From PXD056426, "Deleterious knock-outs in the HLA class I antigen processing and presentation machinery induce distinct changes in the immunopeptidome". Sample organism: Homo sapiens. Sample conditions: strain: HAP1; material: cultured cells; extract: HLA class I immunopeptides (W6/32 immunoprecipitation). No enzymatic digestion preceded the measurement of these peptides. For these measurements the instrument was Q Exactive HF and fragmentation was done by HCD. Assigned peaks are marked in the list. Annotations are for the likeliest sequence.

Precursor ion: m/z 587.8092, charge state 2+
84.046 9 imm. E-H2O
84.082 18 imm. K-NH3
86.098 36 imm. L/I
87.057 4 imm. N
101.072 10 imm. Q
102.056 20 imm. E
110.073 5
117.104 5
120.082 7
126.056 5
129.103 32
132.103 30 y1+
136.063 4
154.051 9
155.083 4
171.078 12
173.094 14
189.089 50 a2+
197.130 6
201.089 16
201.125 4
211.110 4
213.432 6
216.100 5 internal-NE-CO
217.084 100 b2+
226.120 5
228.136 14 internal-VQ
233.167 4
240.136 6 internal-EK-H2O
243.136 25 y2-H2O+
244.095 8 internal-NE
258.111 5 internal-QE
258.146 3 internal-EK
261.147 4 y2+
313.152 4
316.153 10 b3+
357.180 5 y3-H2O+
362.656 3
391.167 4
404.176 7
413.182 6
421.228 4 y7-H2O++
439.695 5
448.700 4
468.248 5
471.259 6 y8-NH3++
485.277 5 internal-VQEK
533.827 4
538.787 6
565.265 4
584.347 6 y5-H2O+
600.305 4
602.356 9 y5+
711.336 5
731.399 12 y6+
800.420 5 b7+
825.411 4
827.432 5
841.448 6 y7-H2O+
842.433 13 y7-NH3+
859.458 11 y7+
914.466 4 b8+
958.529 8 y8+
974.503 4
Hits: {"SEVQEKVNEL": 0.99}
PTMs: none; Theoretical neutral mass: 1173.5877 Da; Mass error: +13.7 ppm; Bond coverage: 7 of 9; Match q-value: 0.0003; Organism: Homo sapiens; Precursor neutral mass: 1173.604 Da; Order not shown by the fragments: S1-E2, K6-V7